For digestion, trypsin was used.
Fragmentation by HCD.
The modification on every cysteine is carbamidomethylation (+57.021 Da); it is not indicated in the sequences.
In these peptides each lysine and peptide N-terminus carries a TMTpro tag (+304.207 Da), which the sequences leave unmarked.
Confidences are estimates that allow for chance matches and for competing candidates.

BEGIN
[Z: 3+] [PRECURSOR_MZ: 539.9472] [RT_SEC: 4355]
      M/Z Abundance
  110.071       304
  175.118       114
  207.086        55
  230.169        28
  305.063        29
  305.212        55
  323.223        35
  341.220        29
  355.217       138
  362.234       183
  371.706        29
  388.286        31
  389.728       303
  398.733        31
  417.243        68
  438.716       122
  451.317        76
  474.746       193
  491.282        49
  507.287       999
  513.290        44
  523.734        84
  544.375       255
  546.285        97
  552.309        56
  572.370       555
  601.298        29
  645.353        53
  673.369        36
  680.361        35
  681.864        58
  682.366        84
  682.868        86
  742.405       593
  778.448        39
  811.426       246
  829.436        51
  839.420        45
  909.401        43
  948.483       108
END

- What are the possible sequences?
  #1 GPIHS[Phospho]PVELER - 0.99

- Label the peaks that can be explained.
  175.118 y1 | 417.243 y3 | 546.285 y4 | 645.353 y5 | 742.405 y6 | 371.706 y6++ | 909.401 y7 | 523.734 y8++ | 362.234 b1 | 572.370 b3 | 355.217 b4++ | 438.716 b5++ | 601.298 b8++ | 811.426 y7-H3PO4 | 948.483 y8-H3PO4 | 474.746 y8-H3PO4++ | 778.448 b5-H3PO4 | 389.728 b5-H3PO4++ | 552.309 b8-H3PO4++ | 673.369 b10-H3PO4++ | 544.375 a3 | 507.287 precursor-H3PO4+++ | 305.063 int HS[Phospho] | 110.071 imm H | 305.212 tag ion

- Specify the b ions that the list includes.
  b1, b3, b4, b5 and b8.